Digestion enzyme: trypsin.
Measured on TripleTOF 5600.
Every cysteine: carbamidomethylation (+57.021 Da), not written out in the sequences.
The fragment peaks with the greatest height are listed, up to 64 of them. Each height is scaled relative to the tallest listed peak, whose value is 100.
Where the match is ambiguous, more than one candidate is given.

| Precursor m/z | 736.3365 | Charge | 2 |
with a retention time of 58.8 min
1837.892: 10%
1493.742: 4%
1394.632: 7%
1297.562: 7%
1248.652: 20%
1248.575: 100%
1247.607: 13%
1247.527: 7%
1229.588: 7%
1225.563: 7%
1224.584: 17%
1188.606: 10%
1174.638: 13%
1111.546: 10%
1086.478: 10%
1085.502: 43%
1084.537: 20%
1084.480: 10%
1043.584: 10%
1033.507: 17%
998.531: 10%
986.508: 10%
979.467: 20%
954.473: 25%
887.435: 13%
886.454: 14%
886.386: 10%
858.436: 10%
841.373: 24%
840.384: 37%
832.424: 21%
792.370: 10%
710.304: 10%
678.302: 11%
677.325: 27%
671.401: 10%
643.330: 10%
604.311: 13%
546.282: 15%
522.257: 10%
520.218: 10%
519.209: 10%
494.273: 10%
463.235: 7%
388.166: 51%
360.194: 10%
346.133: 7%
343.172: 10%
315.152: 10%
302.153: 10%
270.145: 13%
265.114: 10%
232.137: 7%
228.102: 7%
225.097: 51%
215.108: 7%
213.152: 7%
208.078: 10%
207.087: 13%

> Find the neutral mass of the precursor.
1470.658 Da. Working: subtract the proton mass 1.00728 from the m/z, then multiply by 2.

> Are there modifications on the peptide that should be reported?
Negative.

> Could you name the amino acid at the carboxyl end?
The residue is arginine (R).

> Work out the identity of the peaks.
{"232.137": "y2+", "360.194": "y3+", "546.282": "y4+", "677.325": "y5+", "840.384": "y6+", "225.097": "b2+", "388.166": "b3+", "519.209": "b4+", "1297.562": "b10+", "343.172": "y3-NH3+", "207.087": "b2-H2O+"}

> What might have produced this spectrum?
SHYMLYMWQGR [almost certain, 99%]

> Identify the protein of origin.
Villin-1 (A0A8C7QA15), residues 443 to 453; number of other genes with the same peptide: 9.